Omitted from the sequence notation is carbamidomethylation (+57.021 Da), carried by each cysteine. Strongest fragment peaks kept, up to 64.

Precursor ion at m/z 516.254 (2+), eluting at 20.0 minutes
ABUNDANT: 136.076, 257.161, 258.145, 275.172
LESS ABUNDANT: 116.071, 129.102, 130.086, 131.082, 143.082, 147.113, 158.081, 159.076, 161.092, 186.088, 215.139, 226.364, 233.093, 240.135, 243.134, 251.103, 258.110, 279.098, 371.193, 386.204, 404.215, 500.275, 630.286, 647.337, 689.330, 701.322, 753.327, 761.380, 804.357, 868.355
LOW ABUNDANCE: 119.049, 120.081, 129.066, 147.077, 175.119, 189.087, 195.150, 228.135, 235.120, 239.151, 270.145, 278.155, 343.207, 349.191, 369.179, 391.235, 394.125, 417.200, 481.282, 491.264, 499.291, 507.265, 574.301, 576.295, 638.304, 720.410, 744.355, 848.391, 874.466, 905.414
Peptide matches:
1) QQLEEEQK - probable, 85%
2) none of these - outside chance, 15%
Mods: none | Formula: C42H70N12O18 | Explained intensity: 40% | Backbone bonds with an ion: 3 of 7 | From protein: Ceramide kinase (CERK, Q8TCT0) | Position in protein: 359-366 | Neutral mass: 1030.493 Da | Residues whose order the peaks leave open: Q1-E5
What each peak is: 129.102: y1-H2O; 130.086: y1-NH3; 147.113: y1; 257.161: y2-H2O; 258.145: y2-NH3; 275.172: y2; 371.193: QLE internal; 386.204: y3-H2O; 404.215: y3; 868.355: b7-NH3

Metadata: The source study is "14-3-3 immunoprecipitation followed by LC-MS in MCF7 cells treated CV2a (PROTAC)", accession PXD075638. Sample from Homo sapiens. Sample details: strain: MCF7; material: cells; extract: pan-14-3-3 immunoprecipitation. Digest: trypsin. Instrument: Orbitrap Exploris 480, HCD.